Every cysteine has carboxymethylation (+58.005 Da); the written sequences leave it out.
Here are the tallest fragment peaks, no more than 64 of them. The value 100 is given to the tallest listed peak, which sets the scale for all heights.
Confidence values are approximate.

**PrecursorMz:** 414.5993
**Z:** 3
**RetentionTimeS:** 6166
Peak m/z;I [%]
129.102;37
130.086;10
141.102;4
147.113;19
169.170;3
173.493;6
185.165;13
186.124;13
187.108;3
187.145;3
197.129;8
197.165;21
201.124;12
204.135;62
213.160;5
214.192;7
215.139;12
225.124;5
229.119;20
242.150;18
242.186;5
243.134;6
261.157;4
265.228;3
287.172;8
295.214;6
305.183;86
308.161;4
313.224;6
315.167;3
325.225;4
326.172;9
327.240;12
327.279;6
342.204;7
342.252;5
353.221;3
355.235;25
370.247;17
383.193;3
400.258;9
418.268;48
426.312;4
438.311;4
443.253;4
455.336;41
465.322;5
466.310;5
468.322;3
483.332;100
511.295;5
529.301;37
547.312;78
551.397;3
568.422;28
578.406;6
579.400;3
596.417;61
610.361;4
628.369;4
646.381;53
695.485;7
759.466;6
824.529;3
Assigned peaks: b_5 483.332, y_3 305.183, y_5 547.312, y_2 204.135, b_6 596.417, y_6 646.381, y_4 418.268, a_5 455.336, y_5-H2O 529.301, y_1-H2O 129.102, a_6 568.422, LAGI internal 355.235, VE internal 229.119, y_1 147.113, LAG internal 242.150, b_4 370.247, y_2-H2O 186.124, LV-CO internal 185.165, LT internal 215.139, y_4-NH3^2 201.124, y_1-NH3 130.086, y_4-H2O 400.258, y_3-H2O 287.172, LT-H2O internal 197.129, b_7 695.485, LVE internal 342.204, a_2 214.192, b_3-H2O 295.214, b_6-H2O 578.406, b_3 313.224, EL internal 243.134, y_7 759.466, b_2 242.186, b_5-H2O 465.322, EL-H2O internal 225.124, LV internal 213.160, a_4 342.252, b_5-NH3 466.310, y_6-H2O 628.369, VELT internal 443.253, b_4-NH3 353.221, b_8 824.529, LT-CO internal 187.145, y_2-NH3 187.108
ID: KLAGILVELTGK (confidence 99%)
Modified residues: none; Chemical formula: C57H104N14O16; Share of listed intensity explained: 89%; Bonds covered: 10 of 11; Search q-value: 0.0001; Protein match: Bifunctional ligase/repressor BirA (birA, P06709); Location: 183-194; Residues the ladder does not order: K1-L2

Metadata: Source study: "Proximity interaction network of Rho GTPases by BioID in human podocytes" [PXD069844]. Derived from Homo sapiens. Digestion enzyme: trypsin. The peptides were measured on Orbitrap Fusion.